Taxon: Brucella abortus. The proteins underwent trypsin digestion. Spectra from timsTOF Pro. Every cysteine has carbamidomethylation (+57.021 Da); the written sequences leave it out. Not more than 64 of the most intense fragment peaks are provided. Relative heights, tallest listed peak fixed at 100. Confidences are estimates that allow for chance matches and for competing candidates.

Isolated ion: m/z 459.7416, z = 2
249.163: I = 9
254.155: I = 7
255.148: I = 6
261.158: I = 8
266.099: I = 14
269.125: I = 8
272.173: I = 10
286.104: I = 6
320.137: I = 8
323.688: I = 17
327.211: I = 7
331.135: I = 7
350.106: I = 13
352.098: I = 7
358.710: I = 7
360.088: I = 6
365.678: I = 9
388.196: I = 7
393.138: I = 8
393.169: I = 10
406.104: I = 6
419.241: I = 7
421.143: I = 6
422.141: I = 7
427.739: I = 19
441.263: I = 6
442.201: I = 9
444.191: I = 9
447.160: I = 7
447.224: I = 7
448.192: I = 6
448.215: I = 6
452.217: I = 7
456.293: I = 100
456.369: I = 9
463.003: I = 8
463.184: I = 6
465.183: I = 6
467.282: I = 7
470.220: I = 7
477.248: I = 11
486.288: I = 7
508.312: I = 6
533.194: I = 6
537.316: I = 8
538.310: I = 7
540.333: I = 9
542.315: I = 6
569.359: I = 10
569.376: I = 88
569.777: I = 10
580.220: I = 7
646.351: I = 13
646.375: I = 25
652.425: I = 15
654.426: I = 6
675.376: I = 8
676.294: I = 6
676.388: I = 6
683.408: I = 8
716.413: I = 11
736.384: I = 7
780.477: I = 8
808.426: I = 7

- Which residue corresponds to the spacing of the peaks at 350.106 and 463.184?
  Spacing 113.078 -> leucine or isoleucine (L/I), residue mass 113.084.

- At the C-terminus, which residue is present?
  Arginine, symbol R.

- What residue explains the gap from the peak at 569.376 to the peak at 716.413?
  gap=147.037; residue=methionine (M) with oxidation; residue mass=147.035

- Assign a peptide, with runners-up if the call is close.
  SDM(+15.99)IAIPR
Certainty: very strong, 98%

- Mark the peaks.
  272.173 (y2+), 456.293 (y4+), 569.376 (y5+), 716.413 (y6+), 358.710 (y6++), 350.106 (b3+), 463.184 (b4+), 255.148 (y2-NH3+), 286.104 (b3-CH4SO+), 427.739 (prec-CH4SO++)

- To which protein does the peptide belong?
  Choloylglycine hydrolase family protein (BruAb1_1463, Q57C43), residues 63 to 70.